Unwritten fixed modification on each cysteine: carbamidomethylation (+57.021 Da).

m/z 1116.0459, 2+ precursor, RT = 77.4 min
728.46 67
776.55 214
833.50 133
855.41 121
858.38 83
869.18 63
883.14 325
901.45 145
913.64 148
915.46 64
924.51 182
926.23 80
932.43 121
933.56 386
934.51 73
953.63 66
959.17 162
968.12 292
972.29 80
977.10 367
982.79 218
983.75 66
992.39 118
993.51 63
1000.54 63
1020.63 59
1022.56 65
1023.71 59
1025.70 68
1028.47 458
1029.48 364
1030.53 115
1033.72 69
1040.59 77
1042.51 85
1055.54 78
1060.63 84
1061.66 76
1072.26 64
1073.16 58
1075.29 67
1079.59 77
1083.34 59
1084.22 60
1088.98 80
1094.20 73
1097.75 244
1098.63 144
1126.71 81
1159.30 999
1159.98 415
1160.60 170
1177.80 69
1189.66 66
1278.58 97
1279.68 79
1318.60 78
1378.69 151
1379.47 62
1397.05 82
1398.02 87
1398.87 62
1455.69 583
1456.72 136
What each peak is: y7 = 776.55, b17^2 = 883.14, b9 = 913.64, b18^2 = 933.56, b19^2 = 977.10, y10 = 1033.72, b10 = 1042.51, y11 = 1189.66, b14 = 1455.69, b14 iso1 = 1456.72
Candidates:
1. HSGSDMVQAERSGIPIVTSPY (confidence 0.99)
PTMs: none; Monoisotopic mass: 2230.0688 Da; Precursor error: +3.8 ppm; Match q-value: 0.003; From protein: Complement C3 (C3, P01024); Species: Homo sapiens; Precursor neutral mass: 2230.077 Da

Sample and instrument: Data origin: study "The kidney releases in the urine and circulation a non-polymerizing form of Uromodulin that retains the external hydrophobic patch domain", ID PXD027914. The specimen is from Homo sapiens. Recorded for this sample: method: Orbitrap Fusion Lumos, chymotrypsin digest, CID. The proteins were cleaved with chymotrypsin. MS2 fragmentation method: CID. Expect fragment mass errors of up to 0.5 m/z.